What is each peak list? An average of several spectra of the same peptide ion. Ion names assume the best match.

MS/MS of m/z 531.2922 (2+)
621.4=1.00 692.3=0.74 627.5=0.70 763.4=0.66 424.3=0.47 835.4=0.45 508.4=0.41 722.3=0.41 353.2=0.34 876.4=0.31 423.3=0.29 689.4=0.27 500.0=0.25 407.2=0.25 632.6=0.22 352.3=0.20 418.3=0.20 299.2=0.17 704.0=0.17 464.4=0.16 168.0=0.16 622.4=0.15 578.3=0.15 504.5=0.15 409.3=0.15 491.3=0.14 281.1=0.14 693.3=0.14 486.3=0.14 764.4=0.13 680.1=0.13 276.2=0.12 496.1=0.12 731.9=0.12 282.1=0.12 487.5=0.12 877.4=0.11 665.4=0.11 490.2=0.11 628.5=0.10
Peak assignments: 168.0 b2-H2O, 276.2 y2, 281.1 b3-H2O, 299.2 b3, 352.3 b4-H2O, 353.2 b4-NH3, 407.2 y3, 423.3 b5-H2O, 490.2 y4-H2O, 491.3 y4-NH3, 508.4 y4, 621.4 y5, 622.4 y5 13C, 692.3 y6, 693.3 y6 13C, 763.4 y7, 764.4 y7 13C, 876.4 y8, 877.4 y8 13C
Peptide: QGLAAITMTR
Certainty: 0.99
Competing matches: none
Chemical formula: C44H80N14O14S | Bonds covered: 7 of 9 | Protein: Phospho-2-dehydro-3-deoxyheptonate aldolase, tyrosine-inhibited (aro4, Q9UT09) | Residues: 227-236 | Organism: Schizosaccharomyces pombe

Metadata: This one is from Schizosaccharomyces pombe. Dissociation method: CID. The fragment scans are low resolution (about ±0.5 m/z).